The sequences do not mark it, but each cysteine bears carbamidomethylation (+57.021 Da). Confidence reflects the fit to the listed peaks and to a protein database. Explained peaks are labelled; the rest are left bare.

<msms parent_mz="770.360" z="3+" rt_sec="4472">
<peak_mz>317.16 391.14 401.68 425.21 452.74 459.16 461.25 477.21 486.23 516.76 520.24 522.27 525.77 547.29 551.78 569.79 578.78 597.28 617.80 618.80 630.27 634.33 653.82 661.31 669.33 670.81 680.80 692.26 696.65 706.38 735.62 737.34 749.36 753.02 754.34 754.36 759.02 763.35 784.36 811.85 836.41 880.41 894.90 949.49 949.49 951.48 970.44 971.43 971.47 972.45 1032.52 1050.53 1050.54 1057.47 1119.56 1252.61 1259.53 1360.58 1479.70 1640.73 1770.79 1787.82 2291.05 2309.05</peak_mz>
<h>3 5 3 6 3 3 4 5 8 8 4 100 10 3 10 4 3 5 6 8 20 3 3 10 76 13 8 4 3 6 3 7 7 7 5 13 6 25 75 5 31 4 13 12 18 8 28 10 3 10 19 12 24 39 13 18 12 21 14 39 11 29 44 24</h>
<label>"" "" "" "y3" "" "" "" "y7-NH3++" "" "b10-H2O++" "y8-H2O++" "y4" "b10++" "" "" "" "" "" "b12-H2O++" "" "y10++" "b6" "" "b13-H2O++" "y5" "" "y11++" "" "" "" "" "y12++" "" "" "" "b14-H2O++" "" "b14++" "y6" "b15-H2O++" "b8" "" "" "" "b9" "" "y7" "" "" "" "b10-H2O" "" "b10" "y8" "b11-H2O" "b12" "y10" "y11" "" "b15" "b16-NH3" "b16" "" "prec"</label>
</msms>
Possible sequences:
1) NAPHTLAMLTSDSWDFPYSR [confident]
Modified residues: none; Molecular formula: C103H149N27O32S; Calculated mass: 2308.0583 Da; Protein: Glycine dehydrogenase (decarboxylating) (gcvP, A5FMT0); Residues: 886-905; Protein's organism: Flavobacterium johnsoniae; Order not fixed by the main ion series: N1-L6, A7-M8, S11-D12, Y18-R20

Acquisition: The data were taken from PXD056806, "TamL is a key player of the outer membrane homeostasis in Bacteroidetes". The sample was sourced from Flavobacterium johnsoniae. The sample: medium: CYE medium. The protein sample was treated with trypsin for digestion. MS instrument: timsTOF Pro.